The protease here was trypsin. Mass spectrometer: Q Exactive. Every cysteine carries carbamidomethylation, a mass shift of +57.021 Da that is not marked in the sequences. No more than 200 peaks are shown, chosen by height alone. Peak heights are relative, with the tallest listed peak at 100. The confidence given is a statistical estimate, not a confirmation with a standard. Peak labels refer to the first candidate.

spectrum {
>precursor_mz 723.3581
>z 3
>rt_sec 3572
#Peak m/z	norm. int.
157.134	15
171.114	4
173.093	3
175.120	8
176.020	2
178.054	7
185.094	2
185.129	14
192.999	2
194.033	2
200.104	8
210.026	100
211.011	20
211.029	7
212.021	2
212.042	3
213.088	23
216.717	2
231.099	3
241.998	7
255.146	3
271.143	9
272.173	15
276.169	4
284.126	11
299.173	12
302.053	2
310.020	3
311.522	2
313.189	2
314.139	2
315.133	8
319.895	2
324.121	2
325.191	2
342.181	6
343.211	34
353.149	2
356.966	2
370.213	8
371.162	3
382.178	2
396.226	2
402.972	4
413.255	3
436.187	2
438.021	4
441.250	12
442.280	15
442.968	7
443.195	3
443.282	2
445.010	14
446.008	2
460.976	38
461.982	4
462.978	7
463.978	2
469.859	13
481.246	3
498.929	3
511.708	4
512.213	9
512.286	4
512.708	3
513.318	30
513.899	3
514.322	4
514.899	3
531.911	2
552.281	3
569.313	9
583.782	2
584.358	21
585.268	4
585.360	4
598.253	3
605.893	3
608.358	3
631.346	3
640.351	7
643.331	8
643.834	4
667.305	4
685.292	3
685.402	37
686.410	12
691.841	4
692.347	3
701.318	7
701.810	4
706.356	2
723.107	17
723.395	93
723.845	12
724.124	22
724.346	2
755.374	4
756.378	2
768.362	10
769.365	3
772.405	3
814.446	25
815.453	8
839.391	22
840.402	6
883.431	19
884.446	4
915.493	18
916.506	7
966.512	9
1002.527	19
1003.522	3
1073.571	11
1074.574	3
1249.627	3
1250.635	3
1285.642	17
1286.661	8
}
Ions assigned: 175.120: y1 | 272.173: y2 | 343.211: y3 | 442.280: y4 | 513.318: y5 | 584.358: y6 | 685.402: y7 | 814.446: y8 | 915.493: y9 | 1002.527: y10 | 1073.571: y11 | 1285.642: y13 | 643.331: y13^2 | 171.114: b2 | 299.173: b3 | 370.213: b4 | 441.250: b5 | 569.313: b6 | 640.351: b7 | 755.374: b8 | 883.431: b9 | 255.146: y2-NH3 | 552.281: b6-NH3 | 413.255: a5 | 173.093: TA internal | 185.094: PD-CO internal | 200.104: AQ internal | 213.088: PD internal | 231.099: TE internal | 271.143: AQA internal | 284.126: PDA internal | 313.189: AAVA internal | 315.133: QAD internal | 342.181: AQAA internal | 443.282: y4+i | 514.322: y5+i | 585.360: y6+i | 643.834: y13^2+i | 686.410: y7+i | 756.378: b8+i | 815.453: y8+i | 1003.522: y10+i | 1074.574: y11+i
Proposed peptide: VAQAAQADQPDASTETAAVAPR
Reliability: confident
Not ruled out: -
Molecular formula: C89H146N28O35 | Calculated monoisotopic mass: 2167.0505 Da | Cleavages seen: 19 of 21 | Precursor neutral mass: 2167.052 Da